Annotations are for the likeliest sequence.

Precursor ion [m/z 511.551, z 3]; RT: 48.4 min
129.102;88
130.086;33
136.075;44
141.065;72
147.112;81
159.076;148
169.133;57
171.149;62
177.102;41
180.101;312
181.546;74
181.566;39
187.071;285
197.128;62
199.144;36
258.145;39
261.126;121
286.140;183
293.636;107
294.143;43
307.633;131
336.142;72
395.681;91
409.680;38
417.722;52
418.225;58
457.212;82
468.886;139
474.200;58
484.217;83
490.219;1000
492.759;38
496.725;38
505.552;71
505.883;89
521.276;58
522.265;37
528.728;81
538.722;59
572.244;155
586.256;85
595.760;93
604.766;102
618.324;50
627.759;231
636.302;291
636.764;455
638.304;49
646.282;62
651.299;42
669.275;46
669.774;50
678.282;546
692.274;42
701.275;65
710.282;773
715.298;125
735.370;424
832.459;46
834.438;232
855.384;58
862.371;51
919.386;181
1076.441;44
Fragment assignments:
* 147.112 = y1
* 294.143 = y2
* 457.212 = y3
* 586.256 = y4
* 715.298 = y5
* 862.371 = y6
* 919.386 = y7
* 528.728 = y8²⁺
* 572.244 = y9²⁺
* 636.764 = y10²⁺
* 710.282 = y11²⁺
* 261.126 = b2
* 307.633 = b5²⁺
* 336.142 = b6²⁺
* 409.680 = b7²⁺
* 474.200 = b8²⁺
* 1076.441 = b9
* 538.722 = b9²⁺
* 129.102 = y1-H2O
* 130.086 = y1-NH3
* 651.299 = y5-CH4SO
* 855.384 = y7-CH4SO
* 496.725 = y8-CH4SO²⁺
* 604.766 = y10-CH4SO²⁺
* 627.759 = y10-H2O²⁺
* 678.282 = y11-CH4SO²⁺
* 701.275 = y11-H2O²⁺
* 197.128 = b2-CH4SO
* 490.219 = p-CH4SO³⁺
* 505.552 = p-H2O³⁺
* 505.883 = p-NH3³⁺
* 136.075 = Y immonium
Best match: LM(ox)ESHGFEEYM(ox)K
Confidence in the match: high, 99%
Other candidates: nothing close
Formula: C66H97N15O23S2 | Theoretical neutral mass: 1531.6323 Da | Matched intensity: 60% | Bond coverage: 11 of 11 | Protein match: Fatty acid-binding protein 5 (Fabp5, Q05816) | Protein's organism: Mus musculus | Neutral mass: 1531.631 Da | Stretches of unproven order: none

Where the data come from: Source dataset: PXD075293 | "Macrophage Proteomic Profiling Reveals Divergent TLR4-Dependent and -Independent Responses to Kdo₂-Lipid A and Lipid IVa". The sample material stems from Mus musculus. The protease here was trypsin. Fragmentation by HCD; spectra measured on LTQ Orbitrap Elite.